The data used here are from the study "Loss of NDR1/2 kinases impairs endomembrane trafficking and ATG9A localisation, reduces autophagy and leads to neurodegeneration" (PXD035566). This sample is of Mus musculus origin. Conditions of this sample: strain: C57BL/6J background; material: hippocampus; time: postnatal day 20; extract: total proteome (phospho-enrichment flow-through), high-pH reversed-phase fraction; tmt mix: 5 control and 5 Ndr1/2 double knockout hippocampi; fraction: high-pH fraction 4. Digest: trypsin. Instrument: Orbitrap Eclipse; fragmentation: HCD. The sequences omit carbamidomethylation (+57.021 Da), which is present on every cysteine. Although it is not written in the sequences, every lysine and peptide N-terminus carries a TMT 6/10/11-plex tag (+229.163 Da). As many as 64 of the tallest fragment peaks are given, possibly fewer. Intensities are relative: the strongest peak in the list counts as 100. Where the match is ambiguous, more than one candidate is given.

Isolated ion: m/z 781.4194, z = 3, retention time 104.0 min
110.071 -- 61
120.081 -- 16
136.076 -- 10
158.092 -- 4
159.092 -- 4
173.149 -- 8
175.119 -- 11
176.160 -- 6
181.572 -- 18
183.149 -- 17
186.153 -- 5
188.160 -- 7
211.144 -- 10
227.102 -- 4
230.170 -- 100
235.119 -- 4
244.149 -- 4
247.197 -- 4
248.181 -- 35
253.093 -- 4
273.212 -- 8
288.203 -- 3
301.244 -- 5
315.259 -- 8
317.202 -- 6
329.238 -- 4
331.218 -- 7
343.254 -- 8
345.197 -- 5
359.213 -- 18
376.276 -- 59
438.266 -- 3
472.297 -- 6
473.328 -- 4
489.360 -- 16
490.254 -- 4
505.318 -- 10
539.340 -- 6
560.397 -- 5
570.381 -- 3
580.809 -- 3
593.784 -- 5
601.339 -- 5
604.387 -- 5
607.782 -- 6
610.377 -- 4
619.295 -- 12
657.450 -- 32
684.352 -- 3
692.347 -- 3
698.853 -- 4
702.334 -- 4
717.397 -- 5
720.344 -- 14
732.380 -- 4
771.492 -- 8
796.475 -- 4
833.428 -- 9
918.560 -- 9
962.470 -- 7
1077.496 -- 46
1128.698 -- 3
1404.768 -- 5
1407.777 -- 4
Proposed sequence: EMETLEDHPIFNPAIK (0.99)
Modifications: only the fixed ones | Chemical formula: C100[13C]8H170N22[15N]2O31S | Monoisotopic mass: 2341.2394 Da | Backbone bonds with an ion: 14 of 15 | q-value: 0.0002 | Order taken from the database: P9-I10
Peak annotations:
110.071 -- 61 = imm. H
120.081 -- 16 = imm. F
136.076 -- 10 = ?
158.092 -- 4 = ?
159.092 -- 4 = ?
173.149 -- 8 = ?
175.119 -- 11 = ?
176.160 -- 6 = ?
181.572 -- 18 = ?
183.149 -- 17 = internal PI-CO
186.153 -- 5 = ?
188.160 -- 7 = ?
211.144 -- 10 = internal PI
227.102 -- 4 = ?
230.170 -- 100 = tag ion
235.119 -- 4 = internal HP
244.149 -- 4 = ?
247.197 -- 4 = ?
248.181 -- 35 = ?
253.093 -- 4 = internal DH
273.212 -- 8 = ?
288.203 -- 3 = ?
301.244 -- 5 = ?
315.259 -- 8 = ?
317.202 -- 6 = ?
329.238 -- 4 = ?
331.218 -- 7 = a1
343.254 -- 8 = ?
345.197 -- 5 = ?
359.213 -- 18 = b1
376.276 -- 59 = y1
438.266 -- 3 = ?
472.297 -- 6 = ?
473.328 -- 4 = ?
489.360 -- 16 = y2
490.254 -- 4 = b2
505.318 -- 10 = ?
539.340 -- 6 = ?
560.397 -- 5 = y3
570.381 -- 3 = ?
580.809 -- 3 = ?
593.784 -- 5 = ?
601.339 -- 5 = ?
604.387 -- 5 = ?
607.782 -- 6 = b8²⁺
610.377 -- 4 = ?
619.295 -- 12 = b3
657.450 -- 32 = y4
684.352 -- 3 = ?
692.347 -- 3 = a4
698.853 -- 4 = ?
702.334 -- 4 = b4-H2O
717.397 -- 5 = ?
720.344 -- 14 = b4
732.380 -- 4 = ?
771.492 -- 8 = y5
796.475 -- 4 = ?
833.428 -- 9 = b5
918.560 -- 9 = y6
962.470 -- 7 = b6
1077.496 -- 46 = b7
1128.698 -- 3 = y8
1404.768 -- 5 = ?
1407.777 -- 4 = ?